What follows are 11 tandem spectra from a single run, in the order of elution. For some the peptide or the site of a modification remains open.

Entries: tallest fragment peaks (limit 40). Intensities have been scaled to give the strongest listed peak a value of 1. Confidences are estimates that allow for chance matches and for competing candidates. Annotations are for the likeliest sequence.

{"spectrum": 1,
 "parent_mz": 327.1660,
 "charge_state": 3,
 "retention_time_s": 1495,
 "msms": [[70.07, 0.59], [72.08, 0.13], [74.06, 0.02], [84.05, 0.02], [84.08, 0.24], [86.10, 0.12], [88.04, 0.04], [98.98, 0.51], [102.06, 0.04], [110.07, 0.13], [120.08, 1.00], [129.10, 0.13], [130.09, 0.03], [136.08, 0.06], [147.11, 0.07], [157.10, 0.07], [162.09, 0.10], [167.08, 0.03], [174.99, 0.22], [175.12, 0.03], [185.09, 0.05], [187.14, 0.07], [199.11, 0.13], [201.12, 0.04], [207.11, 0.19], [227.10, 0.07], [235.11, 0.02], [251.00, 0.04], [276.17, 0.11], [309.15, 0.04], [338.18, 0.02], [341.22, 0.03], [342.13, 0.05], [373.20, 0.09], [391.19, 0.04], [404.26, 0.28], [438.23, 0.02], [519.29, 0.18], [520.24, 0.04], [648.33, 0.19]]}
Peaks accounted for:
147.11  y1
74.06  y1²⁺
404.26  y3
519.29  y4
648.33  y5
373.20  y6²⁺
235.11  b2
129.10  y1-H2O
130.09  y1-NH3
207.11  a2
157.10  internal SP-CO
167.08  internal SP-H2O
185.09  internal SP
199.11  internal PE-CO
227.10  internal PE
342.13  internal PEN[Deamidated]
70.07  immonium P
84.05  immonium E-H2O
84.08  immonium K-NH3
102.06  immonium E
120.08  immonium F
Leading candidate: FSPEN[Deamidated]TRK
Confidence: very high
Molecular formula: C42H66N12O15
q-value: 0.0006
Organism: Bos taurus
Neutral mass: 978.476 Da

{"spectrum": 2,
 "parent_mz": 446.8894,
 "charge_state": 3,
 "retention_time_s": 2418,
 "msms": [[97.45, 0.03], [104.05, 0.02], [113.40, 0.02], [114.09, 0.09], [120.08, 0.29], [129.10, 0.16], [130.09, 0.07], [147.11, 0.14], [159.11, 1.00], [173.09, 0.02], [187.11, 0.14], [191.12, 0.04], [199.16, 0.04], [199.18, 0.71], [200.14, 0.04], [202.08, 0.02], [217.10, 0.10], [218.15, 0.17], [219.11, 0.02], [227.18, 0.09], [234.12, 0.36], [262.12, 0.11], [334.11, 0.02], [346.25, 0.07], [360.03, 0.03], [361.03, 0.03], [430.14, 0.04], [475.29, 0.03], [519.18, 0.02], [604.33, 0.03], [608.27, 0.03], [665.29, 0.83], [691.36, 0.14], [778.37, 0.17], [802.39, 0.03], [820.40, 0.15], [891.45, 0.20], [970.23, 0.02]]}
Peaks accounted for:
147.11  y1
346.25  y3
475.29  y4
604.33  y5
691.36  y6
820.40  y7
891.45  y8
187.11  b2
129.10  y1-H2O
130.09  y1-NH3
802.39  y7-H2O
159.11  a2
191.12  internal FA-CO
200.14  internal AK
219.11  internal FA
234.12  internal NF-CO
262.12  internal NF
120.08  immonium F
Leading candidate: SVNFAESEEAKK
Confidence: very high
Molecular formula: C57H91N15O22
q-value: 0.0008
Neutral mass: 1337.646 Da

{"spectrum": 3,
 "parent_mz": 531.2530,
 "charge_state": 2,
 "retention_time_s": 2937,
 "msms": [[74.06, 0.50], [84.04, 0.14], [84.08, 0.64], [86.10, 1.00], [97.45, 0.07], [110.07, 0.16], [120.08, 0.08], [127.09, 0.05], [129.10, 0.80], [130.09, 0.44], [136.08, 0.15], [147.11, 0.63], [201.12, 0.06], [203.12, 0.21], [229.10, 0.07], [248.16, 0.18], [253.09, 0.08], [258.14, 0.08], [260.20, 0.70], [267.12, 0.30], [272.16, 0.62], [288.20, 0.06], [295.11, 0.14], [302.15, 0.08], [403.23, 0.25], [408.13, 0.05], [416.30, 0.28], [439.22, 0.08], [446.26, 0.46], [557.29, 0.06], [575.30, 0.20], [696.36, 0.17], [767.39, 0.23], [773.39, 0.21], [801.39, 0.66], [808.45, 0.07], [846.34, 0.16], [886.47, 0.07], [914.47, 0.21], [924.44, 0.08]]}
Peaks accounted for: no ion series assigned
Leading candidate: none found
Neutral mass: 1060.491 Da

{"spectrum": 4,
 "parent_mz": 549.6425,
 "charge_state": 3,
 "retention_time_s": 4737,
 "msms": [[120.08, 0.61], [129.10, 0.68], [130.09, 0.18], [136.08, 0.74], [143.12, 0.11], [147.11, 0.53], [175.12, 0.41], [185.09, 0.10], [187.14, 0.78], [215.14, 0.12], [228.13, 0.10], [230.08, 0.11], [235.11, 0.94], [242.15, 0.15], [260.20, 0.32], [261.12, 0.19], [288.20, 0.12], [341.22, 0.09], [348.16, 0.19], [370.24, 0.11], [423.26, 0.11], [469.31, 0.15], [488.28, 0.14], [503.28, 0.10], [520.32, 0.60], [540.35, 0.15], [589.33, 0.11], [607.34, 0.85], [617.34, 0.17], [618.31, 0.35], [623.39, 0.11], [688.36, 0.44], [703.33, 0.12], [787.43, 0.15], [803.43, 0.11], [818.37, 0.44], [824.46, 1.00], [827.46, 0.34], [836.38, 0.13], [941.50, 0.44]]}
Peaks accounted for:
147.11  y1
260.20  y2
423.26  y3
520.32  y4
607.34  y5
370.24  b3
469.31  b4
540.35  b5
827.46  b8
941.50  b9
129.10  y1-H2O
130.09  y1-NH3
503.28  y4-NH3
589.33  y5-H2O
803.43  y7-NH3
623.39  b6-H2O
341.22  internal LQV
348.16  internal SPY
136.08  immonium Y
Leading candidate: KLQVATAN[Deamidated]NVSPYIK
Confidence: high
Molecular formula: C74H123N19O23
Neutral mass: 1645.906 Da

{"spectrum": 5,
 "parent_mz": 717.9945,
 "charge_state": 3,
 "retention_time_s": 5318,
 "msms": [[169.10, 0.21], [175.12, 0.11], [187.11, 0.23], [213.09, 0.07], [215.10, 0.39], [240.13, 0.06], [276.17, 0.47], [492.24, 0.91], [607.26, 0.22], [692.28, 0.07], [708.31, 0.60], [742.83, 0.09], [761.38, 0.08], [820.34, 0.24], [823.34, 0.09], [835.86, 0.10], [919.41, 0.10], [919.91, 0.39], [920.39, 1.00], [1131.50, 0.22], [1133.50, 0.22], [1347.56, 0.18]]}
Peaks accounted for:
175.12  y1
276.17  y2
492.24  y4
607.26  y5
708.31  y6
823.34  y7
920.39  y8
742.83  y13²⁺
835.86  y15²⁺
919.91  y17²⁺
215.10  b2
1133.50  b11
187.11  a2
169.10  internal PA
213.09  internal PD
240.13  internal PAA
Leading candidate: VDVPAADLSDQVPDTDSETR with a sodium ion in place of a proton (+21.982 Da); the site is not settled
Confidence: high
Neutral mass: 2150.962 Da

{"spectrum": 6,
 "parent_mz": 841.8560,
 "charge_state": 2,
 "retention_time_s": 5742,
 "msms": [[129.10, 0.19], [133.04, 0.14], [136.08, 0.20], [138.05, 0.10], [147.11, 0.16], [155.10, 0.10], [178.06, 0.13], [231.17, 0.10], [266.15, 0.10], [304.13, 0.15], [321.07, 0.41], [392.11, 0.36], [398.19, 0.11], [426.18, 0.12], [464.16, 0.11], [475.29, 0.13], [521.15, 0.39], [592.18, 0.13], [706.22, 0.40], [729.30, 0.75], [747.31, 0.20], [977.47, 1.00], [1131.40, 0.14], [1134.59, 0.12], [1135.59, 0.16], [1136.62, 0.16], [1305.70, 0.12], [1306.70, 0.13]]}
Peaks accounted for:
231.17  y2
977.47  y9
321.07  b2
392.11  b3
521.15  b4
592.18  b5
706.22  b6
1131.40  b10
133.04  a1
266.15  internal PPA
426.18  internal PPAC[Carbamidomethyl]
136.08  immonium Y
Leading candidate: C[Carbamidomethyl]C[Carbamidomethyl]AEANPPAC[Carbamidomethyl]YGTVL
Confidence: very high
Molecular formula: C69H107N19O24S3
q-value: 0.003
Neutral mass: 1681.697 Da

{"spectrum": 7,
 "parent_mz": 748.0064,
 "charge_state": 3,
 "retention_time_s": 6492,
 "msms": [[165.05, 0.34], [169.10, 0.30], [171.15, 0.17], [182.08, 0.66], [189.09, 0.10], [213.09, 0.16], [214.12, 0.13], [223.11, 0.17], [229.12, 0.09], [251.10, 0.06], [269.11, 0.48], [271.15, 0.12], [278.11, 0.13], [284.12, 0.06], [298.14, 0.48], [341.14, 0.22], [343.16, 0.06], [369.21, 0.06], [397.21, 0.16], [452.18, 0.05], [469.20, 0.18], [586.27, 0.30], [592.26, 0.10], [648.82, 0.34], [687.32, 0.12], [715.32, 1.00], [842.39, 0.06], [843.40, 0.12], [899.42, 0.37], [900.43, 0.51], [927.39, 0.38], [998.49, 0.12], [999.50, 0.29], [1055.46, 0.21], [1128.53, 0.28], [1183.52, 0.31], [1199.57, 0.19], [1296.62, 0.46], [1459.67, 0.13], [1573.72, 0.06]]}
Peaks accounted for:
182.08  y1
269.11  y2
271.15  b2
229.12  b3²⁺
586.27  b4
715.32  b5
927.39  b7
1055.46  b8
1183.52  b9
592.26  b9²⁺
1296.62  b10
1459.67  b11
1573.72  b12
251.10  y2-H2O
687.32  a5
189.09  internal TS
213.09  internal PD
214.12  internal NV
278.11  internal YN
341.14  internal PDQ
469.20  internal PDQQ
Leading candidate: NRWEEPDQQLYNVEATSY
Confidence: very high
Molecular formula: C98H140N26O35
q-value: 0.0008
Neutral mass: 2240.997 Da

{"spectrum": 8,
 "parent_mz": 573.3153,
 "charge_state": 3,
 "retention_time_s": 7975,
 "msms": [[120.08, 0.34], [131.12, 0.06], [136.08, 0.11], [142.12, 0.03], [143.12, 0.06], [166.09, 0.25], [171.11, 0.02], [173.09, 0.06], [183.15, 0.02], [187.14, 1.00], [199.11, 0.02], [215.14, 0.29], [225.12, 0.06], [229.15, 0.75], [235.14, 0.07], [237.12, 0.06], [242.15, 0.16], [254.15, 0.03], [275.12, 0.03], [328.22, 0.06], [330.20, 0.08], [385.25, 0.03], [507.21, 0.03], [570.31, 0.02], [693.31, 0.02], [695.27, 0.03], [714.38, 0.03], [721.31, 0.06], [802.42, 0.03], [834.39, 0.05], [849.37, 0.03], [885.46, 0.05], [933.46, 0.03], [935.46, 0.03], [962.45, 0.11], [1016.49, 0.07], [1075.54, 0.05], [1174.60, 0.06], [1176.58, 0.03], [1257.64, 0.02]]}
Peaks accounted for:
229.15  y2
330.20  y3
215.14  b2
328.22  b3
1176.58  b10
187.14  a2
171.11  internal TP-CO
199.11  internal TP
242.15  internal LQ
275.12  internal HH
Leading candidate: TILQMSLDHHIVTPL
Confidence: moderate
Neutral mass: 1716.924 Da

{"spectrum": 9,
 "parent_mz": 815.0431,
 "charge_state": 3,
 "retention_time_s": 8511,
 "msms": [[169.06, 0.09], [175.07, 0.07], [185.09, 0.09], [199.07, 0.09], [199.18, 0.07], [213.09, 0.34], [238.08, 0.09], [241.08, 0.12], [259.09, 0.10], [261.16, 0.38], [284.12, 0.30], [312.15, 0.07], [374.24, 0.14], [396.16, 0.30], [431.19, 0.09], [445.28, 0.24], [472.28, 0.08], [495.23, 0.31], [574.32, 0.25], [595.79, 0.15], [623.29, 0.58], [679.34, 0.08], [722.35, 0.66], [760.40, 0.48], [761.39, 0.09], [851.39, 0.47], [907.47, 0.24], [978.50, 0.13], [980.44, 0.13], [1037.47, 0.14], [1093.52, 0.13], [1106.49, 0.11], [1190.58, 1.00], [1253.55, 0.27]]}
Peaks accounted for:
261.16  y3
374.24  y4
445.28  y5
574.32  y6
760.40  y7
907.47  y8
978.50  y9
1093.52  y10
1190.58  y11
595.79  y11²⁺
396.16  b3
495.23  b4
623.29  b5
312.15  b5²⁺
722.35  b6
851.39  b7
980.44  b8
1037.47  b9
1253.55  b11
1106.49  b10-H2O
185.09  internal PD-CO
213.09  internal PD
241.08  internal EE-H2O
259.09  internal EE
284.12  internal PDA
431.19  internal PDAF
Leading candidate: [Carbamyl]-SQHVQVEEGSEPDAFWEALGGK
Confidence: high
Molecular formula: C106H155N29O38
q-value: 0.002
Neutral mass: 2442.107 Da

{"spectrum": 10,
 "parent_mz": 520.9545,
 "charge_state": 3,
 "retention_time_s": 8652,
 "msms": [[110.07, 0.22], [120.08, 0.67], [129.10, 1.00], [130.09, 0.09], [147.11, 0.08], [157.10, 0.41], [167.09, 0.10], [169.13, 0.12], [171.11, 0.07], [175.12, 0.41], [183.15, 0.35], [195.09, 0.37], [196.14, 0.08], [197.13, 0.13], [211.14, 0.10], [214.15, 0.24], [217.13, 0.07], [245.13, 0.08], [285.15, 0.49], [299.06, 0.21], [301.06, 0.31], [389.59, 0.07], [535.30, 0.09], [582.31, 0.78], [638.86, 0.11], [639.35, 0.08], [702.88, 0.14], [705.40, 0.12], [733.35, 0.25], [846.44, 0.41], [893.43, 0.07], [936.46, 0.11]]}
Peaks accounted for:
175.12  y1
535.30  y4
705.40  y6
582.31  y10²⁺
638.86  y11²⁺
702.88  y12²⁺
157.10  b2
285.15  b3
936.46  y8-NH3
129.10  a2
171.11  internal GI
183.15  internal IP-CO
211.14  internal IP
120.08  immonium F
Leading candidate: GVQIPLPEGINFVR, carrying a sodium ion in place of a proton (+21.982 Da) at an undetermined site
Confidence: low
Neutral mass: 1559.842 Da

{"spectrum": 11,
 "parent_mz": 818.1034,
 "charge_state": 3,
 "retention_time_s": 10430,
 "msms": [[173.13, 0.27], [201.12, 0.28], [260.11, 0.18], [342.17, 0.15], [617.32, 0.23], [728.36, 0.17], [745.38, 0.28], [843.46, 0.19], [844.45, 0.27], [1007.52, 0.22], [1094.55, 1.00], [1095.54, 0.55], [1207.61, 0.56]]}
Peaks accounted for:
617.32  y5
745.38  y6
844.45  y7
1007.52  y8
1094.55  y9
201.12  b2
728.36  y6-NH3
173.13  a2
342.17  internal VQN
Leading candidate: SLSQLFNGLGNLLSYVQNQVEK picked at isotope +1
Confidence: high
Molecular formula: C109H175N29O35
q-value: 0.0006
Neutral mass: 2451.288 Da (M+1 peak)

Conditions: Proteins were digested with trypsin. Mass spectrometer: Q Exactive Plus.